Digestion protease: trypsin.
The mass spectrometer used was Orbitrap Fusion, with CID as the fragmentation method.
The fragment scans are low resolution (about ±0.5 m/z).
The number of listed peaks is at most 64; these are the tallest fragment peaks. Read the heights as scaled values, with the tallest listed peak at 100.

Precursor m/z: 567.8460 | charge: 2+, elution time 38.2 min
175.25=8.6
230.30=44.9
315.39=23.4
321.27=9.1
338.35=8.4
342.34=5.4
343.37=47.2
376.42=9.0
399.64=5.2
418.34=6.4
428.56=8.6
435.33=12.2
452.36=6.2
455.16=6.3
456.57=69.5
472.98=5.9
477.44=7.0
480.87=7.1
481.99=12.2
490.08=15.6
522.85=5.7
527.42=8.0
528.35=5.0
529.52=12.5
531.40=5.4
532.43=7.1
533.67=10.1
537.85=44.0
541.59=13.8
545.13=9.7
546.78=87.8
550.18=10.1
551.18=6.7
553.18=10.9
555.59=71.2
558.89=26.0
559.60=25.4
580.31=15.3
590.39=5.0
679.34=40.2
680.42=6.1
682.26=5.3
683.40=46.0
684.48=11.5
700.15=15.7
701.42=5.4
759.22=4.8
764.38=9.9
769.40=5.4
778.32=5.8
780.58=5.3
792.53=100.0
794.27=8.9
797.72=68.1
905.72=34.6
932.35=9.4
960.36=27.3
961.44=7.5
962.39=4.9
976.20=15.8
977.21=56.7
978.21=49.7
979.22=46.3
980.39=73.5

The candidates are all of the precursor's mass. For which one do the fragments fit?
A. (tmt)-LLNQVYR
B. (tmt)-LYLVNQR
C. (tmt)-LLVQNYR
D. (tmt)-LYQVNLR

C, sequence (tmt)-LLVQNYR.

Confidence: near certain
Matched peaks: y1 175.25 | a1 315.39 | y2-NH3 321.27 | y2 338.35 | b1 343.37 | a2 428.56 | y3-NH3 435.33 | y3 452.36 | b2 456.57 | a3 527.42 | b3 555.59 | precursor-H2O++ 558.89 | y4 580.31 | y5 679.34 | y5 isotope 680.42 | b4 683.40 | b4 isotope 684.48 | b5-NH3 780.58 | y6 792.53 | b5 797.72